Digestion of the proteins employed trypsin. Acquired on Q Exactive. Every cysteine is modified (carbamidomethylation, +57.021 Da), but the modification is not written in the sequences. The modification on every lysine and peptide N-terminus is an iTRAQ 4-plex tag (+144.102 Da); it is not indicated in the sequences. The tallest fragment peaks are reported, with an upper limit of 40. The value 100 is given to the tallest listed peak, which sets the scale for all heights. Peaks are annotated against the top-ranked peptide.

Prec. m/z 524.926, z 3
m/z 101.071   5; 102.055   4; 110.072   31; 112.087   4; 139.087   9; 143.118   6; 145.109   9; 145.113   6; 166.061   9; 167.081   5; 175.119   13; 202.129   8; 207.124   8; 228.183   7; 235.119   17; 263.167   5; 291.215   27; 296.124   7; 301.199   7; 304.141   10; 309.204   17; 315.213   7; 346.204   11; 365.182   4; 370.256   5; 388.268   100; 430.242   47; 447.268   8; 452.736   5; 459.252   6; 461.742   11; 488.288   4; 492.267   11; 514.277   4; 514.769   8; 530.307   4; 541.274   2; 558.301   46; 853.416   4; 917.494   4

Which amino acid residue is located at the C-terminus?
Lysine (K)

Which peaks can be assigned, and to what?
101.071 (immonium Q) | 102.055 (immonium E) | 110.072 (immonium H) | 145.109 (cleaved tag) | 202.129 (b1) | 207.124 (int. PH-CO) | 235.119 (int. PH) | 263.167 (y3 2+) | 291.215 (y1) | 315.213 (b2) | 346.204 (y5-H3PO4 2+) | 370.256 (y2-H2O) | 388.268 (y2) | 430.242 (b3) | 459.252 (y7-H3PO4 2+) | 492.267 (prec-H3PO4 3+) | 530.307 (a4) | 541.274 (b4-NH3) | 558.301 (b4) | 853.416 (b7-H3PO4) | 917.494 (y7-H3PO4)

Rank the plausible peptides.
GLDQPES(+79.97)PHPK
Conf.: very high
Other possibilities: -

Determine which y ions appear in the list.
y1, y2 and y3.

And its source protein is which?
General transcription factor 3C polypeptide 2 (Gtf3c2, Q8BL74), residues 157 to 167; the same sequence is also encoded elsewhere (other genes: 1).